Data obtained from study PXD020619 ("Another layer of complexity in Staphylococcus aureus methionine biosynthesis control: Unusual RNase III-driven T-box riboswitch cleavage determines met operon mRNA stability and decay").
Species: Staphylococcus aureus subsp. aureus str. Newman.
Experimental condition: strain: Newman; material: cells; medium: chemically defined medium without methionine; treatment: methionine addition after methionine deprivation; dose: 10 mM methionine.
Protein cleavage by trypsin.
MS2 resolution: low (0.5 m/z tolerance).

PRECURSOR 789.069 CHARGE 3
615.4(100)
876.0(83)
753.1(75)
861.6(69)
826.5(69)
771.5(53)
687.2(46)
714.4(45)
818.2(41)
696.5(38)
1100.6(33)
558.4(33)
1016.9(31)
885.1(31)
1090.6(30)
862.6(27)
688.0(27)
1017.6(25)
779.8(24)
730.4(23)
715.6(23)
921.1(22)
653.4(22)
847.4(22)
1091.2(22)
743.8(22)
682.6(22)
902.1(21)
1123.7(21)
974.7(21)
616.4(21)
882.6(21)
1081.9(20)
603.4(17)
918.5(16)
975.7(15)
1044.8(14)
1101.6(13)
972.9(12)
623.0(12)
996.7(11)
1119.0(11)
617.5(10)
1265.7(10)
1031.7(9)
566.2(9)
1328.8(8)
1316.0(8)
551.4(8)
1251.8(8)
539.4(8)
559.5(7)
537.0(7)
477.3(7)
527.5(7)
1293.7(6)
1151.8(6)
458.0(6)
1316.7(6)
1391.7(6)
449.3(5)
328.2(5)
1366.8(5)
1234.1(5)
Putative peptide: [Carbamidomethyl]-AGFDDGNRPIGSFLFVGPTGVGK
Match probability: 0.60
Peak labels: 558.4: y6; 615.4: y7; 714.4: y8; 861.6: y9; 974.7: y10; 1265.7: y13; 902.1: y18^2; 1016.9: y20^2; 1090.6: y21^2; 1119.0: y22^2; 1100.6: b10; 623.0: b12^2; 1391.7: b13; 696.5: b13^2; 753.1: b14^2; 826.5: b15^2; 876.0: b16^2; 1081.9: b21^2 or y21-H2O^2; 559.5: y6 13C; 616.4: y7 13C; 862.6: y9 13C; 975.7: y10 13C; 1101.6: b10 13C